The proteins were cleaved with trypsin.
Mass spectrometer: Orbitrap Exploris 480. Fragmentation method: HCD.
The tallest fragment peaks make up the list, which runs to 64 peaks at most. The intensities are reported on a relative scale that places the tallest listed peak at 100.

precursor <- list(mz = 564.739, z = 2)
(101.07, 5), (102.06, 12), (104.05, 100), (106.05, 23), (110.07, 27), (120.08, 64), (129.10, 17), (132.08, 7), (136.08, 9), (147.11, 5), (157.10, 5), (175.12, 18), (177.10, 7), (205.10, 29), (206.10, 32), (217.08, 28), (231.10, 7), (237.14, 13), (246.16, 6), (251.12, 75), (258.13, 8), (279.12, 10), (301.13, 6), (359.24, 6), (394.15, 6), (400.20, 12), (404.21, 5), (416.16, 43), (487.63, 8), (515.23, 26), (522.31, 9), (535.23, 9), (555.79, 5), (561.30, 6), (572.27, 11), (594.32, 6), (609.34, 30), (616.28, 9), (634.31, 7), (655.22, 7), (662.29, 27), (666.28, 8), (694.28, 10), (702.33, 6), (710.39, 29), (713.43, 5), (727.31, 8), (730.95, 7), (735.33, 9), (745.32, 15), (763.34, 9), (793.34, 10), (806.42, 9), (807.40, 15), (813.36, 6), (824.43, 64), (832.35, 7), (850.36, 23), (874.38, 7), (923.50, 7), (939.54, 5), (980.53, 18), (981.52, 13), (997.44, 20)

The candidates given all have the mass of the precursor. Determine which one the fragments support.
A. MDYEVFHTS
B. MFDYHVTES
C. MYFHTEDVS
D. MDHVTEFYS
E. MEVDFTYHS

The answer is MFDYHVTES, option B.

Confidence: 99%
What each peak is:
immonium E: 102.06
immonium M: 104.05
y1: 106.05
immonium H: 110.07
immonium F: 120.08
immonium Y: 136.08
y2-H2O: 217.08
int(TE): 231.10
int(HV): 237.14
a2: 251.12
b2: 279.12
int(YH): 301.13
b3: 394.15
int(YHV): 400.20
int(DYH): 416.16
int(DYHV): 515.23
y5: 572.27
a5: 666.28
b5: 694.28
y6: 735.33
b6: 793.34
y7-H2O: 832.35
y7: 850.36
y8: 997.44